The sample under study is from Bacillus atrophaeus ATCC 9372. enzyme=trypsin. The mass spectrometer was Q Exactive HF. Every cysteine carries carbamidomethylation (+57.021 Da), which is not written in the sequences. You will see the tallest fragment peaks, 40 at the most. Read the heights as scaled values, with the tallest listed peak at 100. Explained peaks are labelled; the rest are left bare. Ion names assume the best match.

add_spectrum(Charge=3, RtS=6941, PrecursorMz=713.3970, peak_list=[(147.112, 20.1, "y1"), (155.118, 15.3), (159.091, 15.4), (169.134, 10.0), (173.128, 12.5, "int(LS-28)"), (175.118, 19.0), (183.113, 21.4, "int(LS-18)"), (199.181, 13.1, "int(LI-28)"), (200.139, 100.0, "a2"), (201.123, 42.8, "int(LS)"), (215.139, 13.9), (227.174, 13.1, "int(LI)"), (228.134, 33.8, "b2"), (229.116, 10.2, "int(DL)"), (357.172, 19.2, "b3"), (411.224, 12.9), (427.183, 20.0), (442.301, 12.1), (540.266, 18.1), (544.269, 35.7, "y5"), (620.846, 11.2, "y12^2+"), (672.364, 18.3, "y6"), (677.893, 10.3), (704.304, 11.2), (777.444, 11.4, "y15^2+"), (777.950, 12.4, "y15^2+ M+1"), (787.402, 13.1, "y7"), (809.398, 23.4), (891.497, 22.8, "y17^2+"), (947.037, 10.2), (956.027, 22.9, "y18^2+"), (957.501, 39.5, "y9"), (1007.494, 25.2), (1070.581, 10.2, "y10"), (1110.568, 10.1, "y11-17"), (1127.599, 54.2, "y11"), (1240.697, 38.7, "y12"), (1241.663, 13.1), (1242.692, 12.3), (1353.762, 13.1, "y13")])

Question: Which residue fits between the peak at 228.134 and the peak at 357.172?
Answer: Peak-to-peak difference 129.038; matches glutamate (E), residue mass 129.043.

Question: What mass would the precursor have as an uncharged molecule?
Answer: 2137.169 Da. Working: subtract the proton mass 1.00728 from the m/z, then multiply by 3.

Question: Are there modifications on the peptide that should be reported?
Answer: No modifications to list.

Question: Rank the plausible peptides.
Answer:
#1 NLEDLSLIIGLGLDKPENGK (confidence 99%)

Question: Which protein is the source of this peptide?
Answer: GerA germination receptor protein (BATR1942_14455, A0ABM5M118), residues 23 to 42.

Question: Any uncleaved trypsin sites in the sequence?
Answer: Count: 0.